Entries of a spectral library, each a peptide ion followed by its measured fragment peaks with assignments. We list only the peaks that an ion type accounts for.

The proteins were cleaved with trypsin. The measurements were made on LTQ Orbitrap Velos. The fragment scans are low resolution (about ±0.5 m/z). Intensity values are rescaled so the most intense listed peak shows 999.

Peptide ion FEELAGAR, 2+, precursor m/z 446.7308
175.00; 14 [y1]
246.04; 16 [y2]
248.99; 191 [a2]
276.98; 533 [b2]
303.06; 255 [y3]
374.12; 278 [y4]
375.00; 32 [y4 13C]
406.06; 185 [b3]
406.94; 27 [b3 13C]
437.62; 172 [p-H2O++]
487.21; 229 [y5]
488.22; 39 [y5 13C]
491.19; 26 [a4]
519.15; 185 [b4]
520.12; 29 [b4 13C]
562.23; 23 [a5]
590.19; 205 [b5]
591.13; 38 [b5 13C]
616.25; 999 [y6]
617.15; 208 [y6 13C]
647.17; 16 [b6]
718.22; 32 [b7]
745.30; 45 [y7]
746.24; 15 [y7 13C]
Assignment confidence: secure

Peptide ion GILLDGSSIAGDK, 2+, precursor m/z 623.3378
284.08; 279 [b3]
319.08; 127 [y3]
369.16; 100 [a4]
390.14; 190 [y4]
397.21; 240 [b4]
398.14; 45 [b4 13C]
503.25; 64 [y5]
512.23; 305 [b5]
529.19; 66 [y11-H2O++]
538.35; 666 [y11++]
569.27; 73 [b6]
590.25; 170 [y6]
614.26; 292 [p-H2O++]
656.25; 105 [b7]
677.31; 120 [y7]
734.28; 579 [y8]
735.22; 148 [y8 13C]
831.31; 51 [y9-H2O]
838.35; 85 [b9-H2O]
849.33; 999 [y9]
850.27; 283 [y9 13C]
856.37; 95 [b9]
909.41; 68 [b10-H2O]
927.43; 134 [b10]
928.39; 57 [b10 13C]
962.39; 597 [y10]
963.34; 194 [y10 13C]
1075.43; 144 [y11]
1076.41; 60 [y11 13C]
1099.46; 59 [b12]
Assignment confidence: secure

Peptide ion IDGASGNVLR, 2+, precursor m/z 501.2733
228.97; 75 [b2]
286.00; 28 [b3]
288.07; 29 [y2]
329.07; 33 [a4]
339.09; 44 [b4-H2O]
357.08; 93 [b4]
416.12; 20 [a5]
426.13; 63 [b5-H2O]
444.13; 28 [b5]
483.11; 80 [b6-H2O]
492.34; 999 [p-H2O++]
558.26; 134 [y5]
559.21; 37 [y5 13C]
645.28; 331 [y6]
646.25; 93 [y6 13C]
714.26; 19 [b8]
716.43; 21 [y7]
773.35; 287 [y8]
774.31; 90 [y8 13C]
810.32; 17 [b9-NH3]
827.31; 32 [b9]
888.33; 56 [y9]
889.34; 26 [y9 13C]
Assignment confidence: secure